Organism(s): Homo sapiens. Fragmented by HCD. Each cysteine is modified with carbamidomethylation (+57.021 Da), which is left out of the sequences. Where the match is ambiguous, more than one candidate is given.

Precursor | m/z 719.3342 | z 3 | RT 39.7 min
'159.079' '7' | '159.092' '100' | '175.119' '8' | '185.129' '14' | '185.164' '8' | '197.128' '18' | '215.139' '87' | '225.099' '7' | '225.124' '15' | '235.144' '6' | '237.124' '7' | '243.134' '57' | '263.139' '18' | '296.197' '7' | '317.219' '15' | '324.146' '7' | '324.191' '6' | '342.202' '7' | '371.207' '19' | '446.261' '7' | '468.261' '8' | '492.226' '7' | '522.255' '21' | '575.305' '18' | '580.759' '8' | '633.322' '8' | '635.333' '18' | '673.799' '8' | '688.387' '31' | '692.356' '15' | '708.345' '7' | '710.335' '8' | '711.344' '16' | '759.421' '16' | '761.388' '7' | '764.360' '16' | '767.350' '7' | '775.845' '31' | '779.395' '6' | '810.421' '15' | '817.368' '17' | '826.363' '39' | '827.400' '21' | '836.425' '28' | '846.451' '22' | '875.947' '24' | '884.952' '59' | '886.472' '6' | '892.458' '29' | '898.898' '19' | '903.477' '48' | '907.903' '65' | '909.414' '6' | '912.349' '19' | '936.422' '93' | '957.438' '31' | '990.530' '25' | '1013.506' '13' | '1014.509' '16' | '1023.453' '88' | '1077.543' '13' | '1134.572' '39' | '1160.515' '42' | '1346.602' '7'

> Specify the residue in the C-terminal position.
Arginine, symbol R.

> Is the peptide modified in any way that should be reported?
The answer is no.

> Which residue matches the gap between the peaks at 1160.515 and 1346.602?
Gap of 186.087 observed, consistent with residue mass 186.079 for tryptophan (W).

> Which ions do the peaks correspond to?
175.119 y1
710.335 y5
936.422 y7
1023.453 y8
1160.515 y9
580.759 y9^2
1346.602 y10
673.799 y10^2
775.845 y12^2
826.363 y13^2
907.903 y14^2
957.438 y15^2
243.134 b2
342.202 b3
817.368 y13-H2O^2
898.898 y14-H2O^2
225.124 b2-H2O
324.191 b3-H2O
215.139 a2
225.099 internal HS
235.144 internal VY-CO
263.139 internal VY
324.146 internal WH
492.226 internal TGFW
159.092 imm(W)

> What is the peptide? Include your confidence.
ELVYTGFWHSPECEFVR - high

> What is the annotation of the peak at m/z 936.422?
Identity of m/z 936.422: y7 - the last 7 residues (PECEFVR), charge 1+.